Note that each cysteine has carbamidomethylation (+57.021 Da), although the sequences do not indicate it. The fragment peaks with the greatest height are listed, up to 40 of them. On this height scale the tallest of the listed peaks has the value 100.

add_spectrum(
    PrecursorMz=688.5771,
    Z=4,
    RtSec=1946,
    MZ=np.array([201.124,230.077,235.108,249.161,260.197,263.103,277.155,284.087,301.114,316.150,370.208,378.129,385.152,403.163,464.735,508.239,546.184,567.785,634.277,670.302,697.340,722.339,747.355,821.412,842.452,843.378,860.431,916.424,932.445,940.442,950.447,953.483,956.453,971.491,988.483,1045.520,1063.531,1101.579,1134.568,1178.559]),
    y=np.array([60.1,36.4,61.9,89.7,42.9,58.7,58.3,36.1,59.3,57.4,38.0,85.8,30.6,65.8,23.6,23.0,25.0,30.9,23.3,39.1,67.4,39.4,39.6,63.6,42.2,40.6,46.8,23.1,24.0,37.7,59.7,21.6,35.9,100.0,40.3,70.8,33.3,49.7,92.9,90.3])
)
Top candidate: ANDFDVPLKDNDCIYECAHTILK
Probability correct: 90%
Runners-up: none close
Chemical formula: C119H183N31O40S2 | Calculated monoisotopic mass: 2750.2680 Da | Backbone bonds with an ion: 8 of 22 | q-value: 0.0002 | Precursor neutral mass: 2750.279 Da
Peaks accounted for: 260.197 -> y2+, 842.452 -> y7+, 971.491 -> y8+, 1134.568 -> y9+, 567.785 -> y9++, 508.239 -> y12+++, 940.442 -> y15++, 1045.520 -> y17++, 697.340 -> y17+++, 301.114 -> b3+, 953.483 -> y8-H2O+, 988.483 -> y16-NH3++, 284.087 -> b3-NH3+, 546.184 -> b5-NH3+, 378.129 -> int DFD

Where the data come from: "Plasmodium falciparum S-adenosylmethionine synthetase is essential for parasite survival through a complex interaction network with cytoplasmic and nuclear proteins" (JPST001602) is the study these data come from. Proteins were cut into peptides with trypsin. The fragmentation method was HCD.